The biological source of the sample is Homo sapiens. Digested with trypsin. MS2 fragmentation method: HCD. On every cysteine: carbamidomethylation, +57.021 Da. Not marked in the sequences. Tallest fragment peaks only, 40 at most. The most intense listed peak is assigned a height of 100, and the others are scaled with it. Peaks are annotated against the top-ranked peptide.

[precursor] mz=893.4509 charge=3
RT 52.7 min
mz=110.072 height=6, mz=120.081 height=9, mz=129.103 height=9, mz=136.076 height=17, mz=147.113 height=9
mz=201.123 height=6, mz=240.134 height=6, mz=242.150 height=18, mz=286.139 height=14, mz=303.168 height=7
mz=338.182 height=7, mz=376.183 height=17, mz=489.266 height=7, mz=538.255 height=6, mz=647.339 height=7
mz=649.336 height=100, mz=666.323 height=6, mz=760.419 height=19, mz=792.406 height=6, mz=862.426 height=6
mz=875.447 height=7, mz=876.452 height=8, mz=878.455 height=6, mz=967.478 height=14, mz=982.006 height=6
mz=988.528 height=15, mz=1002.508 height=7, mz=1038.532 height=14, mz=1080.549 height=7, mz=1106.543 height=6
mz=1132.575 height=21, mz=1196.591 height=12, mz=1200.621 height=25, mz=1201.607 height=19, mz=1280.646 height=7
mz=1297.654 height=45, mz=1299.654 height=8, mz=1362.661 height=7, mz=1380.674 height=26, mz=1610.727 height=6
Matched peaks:
y1: 147.113
y3: 376.183
y4: 489.266
y6: 647.339
y7: 760.419
y8: 875.447
y9: 988.528
y11: 1200.621
y12: 1297.654
y12 2+: 649.336
y20 2+: 1038.532
y22 2+: 1132.575
y23 2+: 1196.591
b3: 286.139
b14: 1380.674
y1-H2O: 129.103
y12-NH3: 1280.646
y21-NH3 2+: 1080.549
b14-H2O: 1362.661
int. LS: 201.123
int. LQ: 242.150
imm. H: 110.072
y8 isotope: 876.452
Potential peptides:
  GDLQSTLLEGHGTAPPDLDLSAINDK via the M+1 peak - 0.90
Modifications: none; Molecular formula: C114H185N31O43; Share of listed intensity explained: 74%; Backbone bonds with an ion: 12 of 25; Taxon: Homo sapiens; Precursor neutral mass: 2677.331 Da (M+1 peak); Residues the ladder does not order: G1-L3, S5-T6, L7-A14, P16-D17, S21-A22, N24-D25